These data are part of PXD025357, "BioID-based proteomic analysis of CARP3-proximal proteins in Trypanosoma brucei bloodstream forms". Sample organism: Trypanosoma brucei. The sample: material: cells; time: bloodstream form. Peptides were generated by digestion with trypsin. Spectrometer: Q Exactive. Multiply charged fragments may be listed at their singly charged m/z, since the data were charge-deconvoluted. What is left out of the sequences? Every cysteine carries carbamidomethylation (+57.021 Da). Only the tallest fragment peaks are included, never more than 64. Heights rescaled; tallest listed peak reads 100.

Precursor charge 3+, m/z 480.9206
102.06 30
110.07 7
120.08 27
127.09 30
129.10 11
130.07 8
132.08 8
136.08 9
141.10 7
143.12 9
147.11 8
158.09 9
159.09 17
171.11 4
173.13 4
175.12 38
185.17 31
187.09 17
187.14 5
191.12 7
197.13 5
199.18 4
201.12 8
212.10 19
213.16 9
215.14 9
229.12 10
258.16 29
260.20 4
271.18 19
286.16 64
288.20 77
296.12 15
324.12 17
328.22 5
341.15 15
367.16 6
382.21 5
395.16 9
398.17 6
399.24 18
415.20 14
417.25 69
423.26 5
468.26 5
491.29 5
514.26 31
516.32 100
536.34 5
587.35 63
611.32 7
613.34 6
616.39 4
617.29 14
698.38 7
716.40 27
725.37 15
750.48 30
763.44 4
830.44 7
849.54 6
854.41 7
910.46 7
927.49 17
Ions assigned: y(1) at 175.12, y(2) at 288.20, y(3) at 417.25, y(4) at 516.32, y(5) at 587.35, y(6) at 716.40, y(7) at 830.44, y(8) at 927.49, b(2) at 286.16, b(3) at 399.24, b(4) at 514.26, b(5) at 611.32, b(6) at 725.37, b(7) at 854.41, y(1)-NH3 at 158.09, y(2)-NH3 at 271.18, y(6)-H2O at 698.38, y(8)-NH3 at 910.46, a(2) at 258.16, AV-CO internal at 143.12, AV internal at 171.11, LD-CO internal at 201.12, PN internal at 212.10, LD internal at 229.12, PNE internal at 341.15, WLD internal at 415.20, imm. E at 102.06, imm. W at 159.09
Peptide matches:
#1 VWLDPNEAVEIR | 99%
Elemental formula: C65H101N17O20
Intensity explained: 67%
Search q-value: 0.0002
From protein: 60S ribosomal protein L19, putative (Tb07.27E10.210, Q57ZI7)
Position in protein: 22-33
Precursor neutral mass: 1439.740 Da